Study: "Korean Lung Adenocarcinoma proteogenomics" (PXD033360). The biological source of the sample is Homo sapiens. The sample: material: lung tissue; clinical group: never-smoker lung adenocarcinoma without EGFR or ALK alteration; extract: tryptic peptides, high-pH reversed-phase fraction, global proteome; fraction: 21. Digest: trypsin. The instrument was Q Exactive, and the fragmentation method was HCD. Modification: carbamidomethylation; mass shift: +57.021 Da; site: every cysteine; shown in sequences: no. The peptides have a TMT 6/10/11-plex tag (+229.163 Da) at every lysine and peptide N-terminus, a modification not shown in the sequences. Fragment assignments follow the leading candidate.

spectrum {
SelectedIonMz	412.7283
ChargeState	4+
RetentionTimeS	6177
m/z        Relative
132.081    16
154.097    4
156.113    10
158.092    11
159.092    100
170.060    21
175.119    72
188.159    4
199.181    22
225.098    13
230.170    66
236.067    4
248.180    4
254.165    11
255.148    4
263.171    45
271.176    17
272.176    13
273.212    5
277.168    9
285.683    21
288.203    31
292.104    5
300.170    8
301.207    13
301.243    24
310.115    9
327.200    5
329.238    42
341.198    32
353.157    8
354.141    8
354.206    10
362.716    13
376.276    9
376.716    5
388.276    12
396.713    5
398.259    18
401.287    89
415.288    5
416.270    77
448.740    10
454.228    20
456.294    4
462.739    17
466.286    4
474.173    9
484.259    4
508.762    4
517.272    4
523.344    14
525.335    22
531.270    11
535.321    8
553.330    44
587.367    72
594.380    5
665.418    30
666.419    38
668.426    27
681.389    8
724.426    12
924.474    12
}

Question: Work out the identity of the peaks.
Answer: 158.092 y1-NH3+, 159.092 imm. W, 175.119 y1+, 225.098 SH internal, 230.170 whole tag, 271.176 y2-NH3+, 272.176 WL-CO internal, 277.168 b3++, 288.203 y2+, 300.170 WL internal, 301.243 a1+, 310.115 GDH internal, 329.238 b1+, 341.198 b4++, 353.157 SHQ internal, 354.206 y5-NH3++, 362.716 y5++, 376.716 b5++, 388.276 a2+, 396.713 b6-NH3++, 398.259 b2-H2O+, 401.287 y3+, 416.270 b2+, 448.740 y7++, 454.228 b7-NH3++, 462.739 b7++, 484.259 y8++, 525.335 a3+, 531.270 b8++, 535.321 b3-H2O+, 553.330 b3+, 587.367 y4+, 681.389 b4+, 724.426 y5+, 924.474 b7+

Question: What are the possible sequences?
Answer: VSHQAGDHWLIR
Reliability: very strong, 99%
Other possibilities: none found

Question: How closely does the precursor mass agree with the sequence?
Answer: The theoretical m/z is 412.7284, which gives an error of -0.2 ppm.

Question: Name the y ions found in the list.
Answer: y1, y2, y3, y4, y5, y7 and y8.

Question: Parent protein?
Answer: Major vault protein (MVP, Q14764), residues 349 to 360.